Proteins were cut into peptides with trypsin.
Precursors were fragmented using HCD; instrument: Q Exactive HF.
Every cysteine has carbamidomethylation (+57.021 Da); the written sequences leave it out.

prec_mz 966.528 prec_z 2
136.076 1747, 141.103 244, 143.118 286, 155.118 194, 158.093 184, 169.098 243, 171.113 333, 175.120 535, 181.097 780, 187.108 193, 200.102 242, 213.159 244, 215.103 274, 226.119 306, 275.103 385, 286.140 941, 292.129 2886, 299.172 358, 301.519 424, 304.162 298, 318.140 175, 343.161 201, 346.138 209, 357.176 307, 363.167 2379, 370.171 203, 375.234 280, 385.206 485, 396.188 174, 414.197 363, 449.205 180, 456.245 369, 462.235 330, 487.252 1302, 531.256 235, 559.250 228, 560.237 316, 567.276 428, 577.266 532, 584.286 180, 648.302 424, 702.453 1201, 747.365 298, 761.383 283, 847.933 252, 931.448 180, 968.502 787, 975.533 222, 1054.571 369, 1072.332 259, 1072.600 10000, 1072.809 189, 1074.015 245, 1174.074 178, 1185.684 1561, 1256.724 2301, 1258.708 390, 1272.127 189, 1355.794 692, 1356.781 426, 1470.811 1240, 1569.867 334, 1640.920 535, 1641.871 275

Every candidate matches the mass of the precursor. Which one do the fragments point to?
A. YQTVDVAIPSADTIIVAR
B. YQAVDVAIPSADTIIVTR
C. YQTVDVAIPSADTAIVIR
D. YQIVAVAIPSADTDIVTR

B, i.e. YQAVDVAIPSADTIIVTR. A count of matched b and y ions gives 3 for A, 16 for B, 3 for C and 4 for D.

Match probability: 99%
Fragment annotation:
1072.600,y10
292.129,b2
363.167,b3
1256.724,y12
136.076,Imm-Y
1185.684,y11
1470.811,y14
702.453,y6
286.140,internal-AVD
1355.794,y13
175.120,y1
1640.920,y16
577.266,b5
385.206,internal-AVDV
275.103,b2-17
414.197,internal-QAVD
299.172,internal-QAV
1569.867,y15
171.113,internal-AV
462.235,b4
560.237,b5-17
747.365,b7
143.118,internal-AV-28
375.234,y3
215.103,internal-VD
213.159,internal-IV
200.102,internal-QA
559.250,b5-18
975.533,y9
346.138,b3-17
187.108,internal-VD-28
158.093,y1-17